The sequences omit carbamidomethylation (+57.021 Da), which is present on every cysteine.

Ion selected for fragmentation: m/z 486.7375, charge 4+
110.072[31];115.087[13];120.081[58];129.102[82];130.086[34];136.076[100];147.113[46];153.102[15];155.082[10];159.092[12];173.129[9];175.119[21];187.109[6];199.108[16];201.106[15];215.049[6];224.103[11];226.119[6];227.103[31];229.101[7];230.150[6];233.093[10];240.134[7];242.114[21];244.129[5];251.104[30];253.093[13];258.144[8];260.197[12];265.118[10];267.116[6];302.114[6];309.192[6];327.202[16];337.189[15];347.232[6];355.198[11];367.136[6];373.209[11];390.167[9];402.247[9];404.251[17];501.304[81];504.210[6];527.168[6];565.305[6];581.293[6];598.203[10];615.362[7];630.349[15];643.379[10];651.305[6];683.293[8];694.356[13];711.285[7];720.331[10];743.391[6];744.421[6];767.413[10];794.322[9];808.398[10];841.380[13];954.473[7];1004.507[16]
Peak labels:
147.113: y1
260.197: y2
347.232: y3
404.251: y4
501.304: y5
1004.507: y9
598.203: b5
711.285: b6
129.102: y1-H2O
130.086: y1-NH3
794.322: b7-H2O
683.293: a6
224.103: int PGS-H2O
240.134: int GSI-H2O
242.114: int PGS
258.144: int GSI
309.192: int TKP-H2O
327.202: int TKP
337.189: int KPE-H2O
355.198: int KPE
367.136: int DHN
390.167: int PEY
504.210: int PEYN
527.168: int CDHN
110.072: immonium H
136.076: immonium Y
Top candidate: ACDHNLTKPEYNPGSIK
Chance of being right: 99%
Calculated monoisotopic mass: 1942.9207 Da
Mass error: +0.1 ppm
Intensity explained: 56%
Precursor neutral mass: 1942.921 Da
Order not shown by the fragments: A1-N5, T7-K8, P9-N12

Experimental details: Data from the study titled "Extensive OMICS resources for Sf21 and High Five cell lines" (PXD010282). Species listed for the study: Spodoptera frugiperda and Trichoplusia ni. Recorded for this sample: strain: Sf21; material: cells; extract: tryptic peptides, high pH reversed-phase prefractionated; method: MaxQuant Andromeda peak list, HCD FTMS. For digestion, trypsin was used. Fragments with a clear isotope pattern were recalculated as singly charged ions.